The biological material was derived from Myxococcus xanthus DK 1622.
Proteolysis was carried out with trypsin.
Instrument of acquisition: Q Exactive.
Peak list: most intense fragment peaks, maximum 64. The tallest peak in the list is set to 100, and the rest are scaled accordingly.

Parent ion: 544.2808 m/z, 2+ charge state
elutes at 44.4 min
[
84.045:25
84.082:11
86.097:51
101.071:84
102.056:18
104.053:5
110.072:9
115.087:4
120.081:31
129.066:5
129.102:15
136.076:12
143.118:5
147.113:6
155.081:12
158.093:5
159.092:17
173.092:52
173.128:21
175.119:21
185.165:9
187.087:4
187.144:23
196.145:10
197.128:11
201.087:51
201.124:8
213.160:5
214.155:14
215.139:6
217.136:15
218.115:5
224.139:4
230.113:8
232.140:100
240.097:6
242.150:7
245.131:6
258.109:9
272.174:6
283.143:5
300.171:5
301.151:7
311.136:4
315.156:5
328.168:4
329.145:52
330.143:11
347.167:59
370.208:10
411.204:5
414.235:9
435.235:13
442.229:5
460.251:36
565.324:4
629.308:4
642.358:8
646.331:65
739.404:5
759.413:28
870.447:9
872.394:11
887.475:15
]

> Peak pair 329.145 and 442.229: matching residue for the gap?
Gap: 113.084 | Match: leucine or isoleucine (L/I) | Residue mass: 113.084

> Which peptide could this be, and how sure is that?
AEQIWLDGR
Certainty: 99%

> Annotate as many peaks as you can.
* 84.045 = immonium E-H2O
* 86.097 = immonium L/I
* 101.071 = immonium Q
* 102.056 = immonium E
* 158.093 = y1-NH3
* 159.092 = immonium W
* 173.092 = a2
* 175.119 = y1
* 201.087 = b2
* 214.155 = QI-CO internal
* 230.113 = EQ-CO internal
* 232.140 = y2
* 240.097 = EQ-H2O internal
* 242.150 = QI internal
* 258.109 = EQ internal
* 272.174 = IW-CO internal
* 300.171 = IW internal
* 301.151 = a3
* 311.136 = b3-H2O
* 315.156 = y5-NH3 2+
* 329.145 = b3
* 330.143 = y3-NH3
* 347.167 = y3
* 414.235 = a4
* 435.235 = y7-H2O 2+
* 442.229 = b4
* 460.251 = y4
* 629.308 = y5-NH3
* 646.331 = y5
* 759.413 = y6
* 870.447 = y7-NH3
* 887.475 = y7

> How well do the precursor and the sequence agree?
The calculated m/z equals 544.2802; accordingly, the error equals +1.1 ppm.